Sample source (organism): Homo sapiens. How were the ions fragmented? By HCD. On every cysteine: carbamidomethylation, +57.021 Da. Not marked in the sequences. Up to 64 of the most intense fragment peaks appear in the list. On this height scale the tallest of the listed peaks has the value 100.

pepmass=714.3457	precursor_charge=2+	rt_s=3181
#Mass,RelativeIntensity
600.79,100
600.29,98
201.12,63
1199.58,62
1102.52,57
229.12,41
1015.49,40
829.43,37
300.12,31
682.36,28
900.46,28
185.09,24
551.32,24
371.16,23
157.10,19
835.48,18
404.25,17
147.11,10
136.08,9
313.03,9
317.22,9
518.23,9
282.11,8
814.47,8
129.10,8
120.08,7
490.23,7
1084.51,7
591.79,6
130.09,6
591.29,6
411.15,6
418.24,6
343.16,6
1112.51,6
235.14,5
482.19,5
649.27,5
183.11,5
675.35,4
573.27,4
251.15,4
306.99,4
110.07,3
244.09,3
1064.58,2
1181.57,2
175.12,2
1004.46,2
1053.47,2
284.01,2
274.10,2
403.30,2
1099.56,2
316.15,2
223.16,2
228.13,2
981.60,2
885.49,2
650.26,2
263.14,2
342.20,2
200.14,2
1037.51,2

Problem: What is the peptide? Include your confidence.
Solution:
1) VEPSDAFMFSGLK: 0.99

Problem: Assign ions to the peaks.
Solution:
m/z 120.08: imm F
m/z 129.10: y1-H2O
m/z 130.09: y1-NH3
m/z 147.11: y1
m/z 157.10: PS-CO internal
m/z 185.09: PS internal
m/z 201.12: a2
m/z 229.12: b2
m/z 274.10: SDA internal
m/z 282.11: PSD-H2O internal
m/z 300.12: PSD internal
m/z 317.22: y3
m/z 371.16: PSDA internal
m/z 404.25: y4
m/z 518.23: PSDAF internal
m/z 551.32: y5
m/z 591.29: y11-H2O++
m/z 591.79: y11-H2O++ 13C
m/z 600.29: y11++
m/z 600.79: y11++ 13C
m/z 649.27: PSDAFM internal
m/z 682.36: y6
m/z 829.43: y7
m/z 900.46: y8
m/z 1015.49: y9
m/z 1084.51: y10-H2O
m/z 1102.52: y10
m/z 1181.57: y11-H2O
m/z 1199.58: y11

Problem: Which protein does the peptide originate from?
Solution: Trafficking protein particle complex subunit 11 (TRAPPC11, Q7Z392), residues 1050 to 1062.

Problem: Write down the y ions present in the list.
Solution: y1, y3, y4, y5, y6, y7, y8, y9, y10 and y11.

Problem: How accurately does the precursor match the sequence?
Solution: Theoretical m/z = 714.3474, thus error = -2.4 ppm.